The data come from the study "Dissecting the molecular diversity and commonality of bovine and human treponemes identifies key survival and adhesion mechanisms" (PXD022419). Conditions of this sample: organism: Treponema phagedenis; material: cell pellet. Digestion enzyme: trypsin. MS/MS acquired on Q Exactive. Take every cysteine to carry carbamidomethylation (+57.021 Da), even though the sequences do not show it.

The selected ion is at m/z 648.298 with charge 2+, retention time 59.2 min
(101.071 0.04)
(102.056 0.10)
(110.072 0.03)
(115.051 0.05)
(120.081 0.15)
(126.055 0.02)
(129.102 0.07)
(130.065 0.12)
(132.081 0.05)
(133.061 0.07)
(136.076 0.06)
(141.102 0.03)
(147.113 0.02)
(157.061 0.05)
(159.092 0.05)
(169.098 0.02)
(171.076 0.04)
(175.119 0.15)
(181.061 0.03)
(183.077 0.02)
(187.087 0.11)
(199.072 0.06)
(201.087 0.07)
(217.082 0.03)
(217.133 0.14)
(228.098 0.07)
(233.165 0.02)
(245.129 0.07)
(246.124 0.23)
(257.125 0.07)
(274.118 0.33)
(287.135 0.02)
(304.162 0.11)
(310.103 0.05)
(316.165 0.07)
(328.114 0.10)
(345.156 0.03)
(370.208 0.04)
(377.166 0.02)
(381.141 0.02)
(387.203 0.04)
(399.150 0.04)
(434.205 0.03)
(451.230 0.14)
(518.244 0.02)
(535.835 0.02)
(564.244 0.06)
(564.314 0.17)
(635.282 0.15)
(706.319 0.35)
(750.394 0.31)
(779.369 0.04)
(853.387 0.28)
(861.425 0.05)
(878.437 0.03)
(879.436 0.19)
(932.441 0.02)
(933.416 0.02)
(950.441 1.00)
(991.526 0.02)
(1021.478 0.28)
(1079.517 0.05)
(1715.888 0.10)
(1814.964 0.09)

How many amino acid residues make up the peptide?
A total of 10 residues.

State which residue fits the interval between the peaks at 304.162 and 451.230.
Here the gap is 147.068, a match for phenylalanine (F) with its residue mass of 147.068.

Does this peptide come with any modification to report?
Nope.

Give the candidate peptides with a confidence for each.
ESEAEWLFER
ID confidence: almost certain

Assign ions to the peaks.
175.119: y1
304.162: y2
451.230: y3
564.314: y4
750.394: y5
879.436: y6
1079.517: y8
217.082: b2
287.135: y2-NH3
434.205: y3-NH3
861.425: y6-H2O
199.072: b2-H2O
328.114: b3-H2O
399.150: b4-H2O
102.056: a1
120.081: immonium F
159.092: immonium W
Likely interfering peptide: SWAPFAAMEER/2 at m/z 647.80, with b2 274.118, b3 345.156, y4 564.244, y5 635.282, y6 706.319, y7 853.387, y8 950.441, y9 1021.478